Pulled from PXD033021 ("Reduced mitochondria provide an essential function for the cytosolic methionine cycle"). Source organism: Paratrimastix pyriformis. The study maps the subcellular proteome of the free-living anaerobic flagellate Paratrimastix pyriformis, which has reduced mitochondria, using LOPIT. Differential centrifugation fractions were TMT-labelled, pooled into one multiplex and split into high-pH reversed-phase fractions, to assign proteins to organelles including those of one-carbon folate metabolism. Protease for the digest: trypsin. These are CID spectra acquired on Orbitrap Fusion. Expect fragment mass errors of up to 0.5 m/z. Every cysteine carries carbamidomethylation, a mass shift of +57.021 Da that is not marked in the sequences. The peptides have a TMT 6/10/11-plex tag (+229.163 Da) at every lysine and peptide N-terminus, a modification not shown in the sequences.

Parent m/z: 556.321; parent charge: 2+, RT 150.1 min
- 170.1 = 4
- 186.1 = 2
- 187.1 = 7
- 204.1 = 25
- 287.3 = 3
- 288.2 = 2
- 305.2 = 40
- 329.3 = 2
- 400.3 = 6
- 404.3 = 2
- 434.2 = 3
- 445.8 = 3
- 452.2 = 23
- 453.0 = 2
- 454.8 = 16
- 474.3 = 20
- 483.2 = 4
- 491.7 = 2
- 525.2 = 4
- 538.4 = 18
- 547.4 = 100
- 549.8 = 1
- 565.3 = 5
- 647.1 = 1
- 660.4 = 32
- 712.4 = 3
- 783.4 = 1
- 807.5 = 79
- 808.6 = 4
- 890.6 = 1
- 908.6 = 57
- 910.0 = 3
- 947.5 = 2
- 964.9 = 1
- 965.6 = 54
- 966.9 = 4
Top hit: VAFLFTGQ
Confidence in the match: very high, 99%
Modified residues: only the fixed ones
Backbone bonds with an ion: 7 of 7
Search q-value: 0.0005
Protein match: Narbonolide/10-deoxymethynolide synthase PikA1 (PAPYR_8948, A0ABQ8U9J5)
Precursor neutral mass: 1110.627 Da
Order not shown by the fragments: none
Labelled peaks: 204.1 = y2, 305.2 = y3, 452.2 = y4, 565.3 = y5, 712.4 = y6, 329.3 = b1, 400.3 = b2, 660.4 = b4, 807.5 = b5, 908.6 = b6, 965.6 = b7, 186.1 = y2-H2O, 187.1 = y2-NH3, 287.3 = y3-H2O, 434.2 = y4-H2O, 890.6 = b6-H2O, 453.0 = y4 isotope, 808.6 = b5 isotope